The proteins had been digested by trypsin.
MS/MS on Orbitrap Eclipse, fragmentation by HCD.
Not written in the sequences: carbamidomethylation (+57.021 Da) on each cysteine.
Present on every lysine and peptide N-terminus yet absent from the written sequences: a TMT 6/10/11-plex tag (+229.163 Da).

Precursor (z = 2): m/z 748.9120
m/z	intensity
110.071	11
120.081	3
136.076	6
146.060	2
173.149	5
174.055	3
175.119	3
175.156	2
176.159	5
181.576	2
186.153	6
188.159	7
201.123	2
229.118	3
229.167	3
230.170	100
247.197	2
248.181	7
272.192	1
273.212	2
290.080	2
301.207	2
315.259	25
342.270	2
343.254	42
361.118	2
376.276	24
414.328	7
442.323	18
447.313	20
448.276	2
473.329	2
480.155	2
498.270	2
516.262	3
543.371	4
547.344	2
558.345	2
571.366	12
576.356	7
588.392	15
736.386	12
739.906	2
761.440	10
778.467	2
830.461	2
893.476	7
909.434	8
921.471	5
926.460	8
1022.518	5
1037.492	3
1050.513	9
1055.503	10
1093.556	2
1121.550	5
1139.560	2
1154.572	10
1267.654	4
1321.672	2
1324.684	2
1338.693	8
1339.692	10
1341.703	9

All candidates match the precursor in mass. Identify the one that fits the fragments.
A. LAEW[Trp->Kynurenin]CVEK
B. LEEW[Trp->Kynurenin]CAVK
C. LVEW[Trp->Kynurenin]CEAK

Which one? C, LVEW[Trp->Kynurenin]CEAK. Number of matched b and y ions: 4 for A, 4 for B and 14 for C.

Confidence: very likely
Peak labels: 201.123 [int(VE-CO)] | 229.118 [int(VE)] | 230.170 [intact tag] | 290.080 [int(CE)] | 315.259 [a1] | 343.254 [b1] | 361.118 [int(CEA)] | 376.276 [y1] | 414.328 [a2] | 442.323 [b2] | 447.313 [y2] | 480.155 [int(EW[Trp->Kynurenin]C)] | 543.371 [a3] | 558.345 [y3-H2O] | 571.366 [b3] | 576.356 [y3] | 736.386 [y4] | 739.906 [precursor-H2O++] | 761.440 [b4] | 893.476 [a5] | 909.434 [y5-NH3] | 921.471 [b5] | 926.460 [y5] | 1022.518 [a6] | 1037.492 [y6-H2O] | 1050.513 [b6] | 1055.503 [y6] | 1093.556 [a7] | 1121.550 [b7] | 1154.572 [y7]